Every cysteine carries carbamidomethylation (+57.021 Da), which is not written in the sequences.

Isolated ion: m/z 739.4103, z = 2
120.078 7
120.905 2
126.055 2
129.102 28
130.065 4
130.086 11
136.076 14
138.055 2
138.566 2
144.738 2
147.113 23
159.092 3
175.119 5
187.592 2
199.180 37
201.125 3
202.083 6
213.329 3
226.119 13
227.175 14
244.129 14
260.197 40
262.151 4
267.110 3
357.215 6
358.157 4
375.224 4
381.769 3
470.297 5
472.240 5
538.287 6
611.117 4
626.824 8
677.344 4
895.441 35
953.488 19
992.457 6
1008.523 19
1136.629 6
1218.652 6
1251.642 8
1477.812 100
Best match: ILDKIDEIYDIK
Assignment confidence: confident
Mods: none
Calculated monoisotopic mass: 1476.8076 Da
Matched intensity: 76%
Cleavages seen: 8 of 11
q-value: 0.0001
Taxon: Plasmodium falciparum
Order taken from the database: D6-I8
Ion assignments:
147.113  y1
260.197  y2
375.224  y3
538.287  y4
895.441  y7
1008.523  y8
1136.629  y9
1251.642  y10
227.175  b2
470.297  b4
129.102  y1-H2O
130.086  y1-NH3
357.215  y3-H2O
199.180  a2
1477.812  prec
244.129  internal DK
472.240  internal DKID
136.076  immonium Y

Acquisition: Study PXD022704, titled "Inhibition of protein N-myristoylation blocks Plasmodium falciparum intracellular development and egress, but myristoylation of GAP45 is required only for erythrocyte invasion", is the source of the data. organism=Plasmodium falciparum 3D7. The sample: strain: 3D7; material: schizont-stage parasites (saponin-lysed infected erythrocytes); treatment: vehicle (DMSO); time: 11 hours labelling, 34 to 45 hours post-invasion; medium: RPMI 1640 with Albumax II; extract: YnMyr-labelled proteins, neutravidin enriched. For digestion, trypsin was used. The measurements were made on Q Exactive.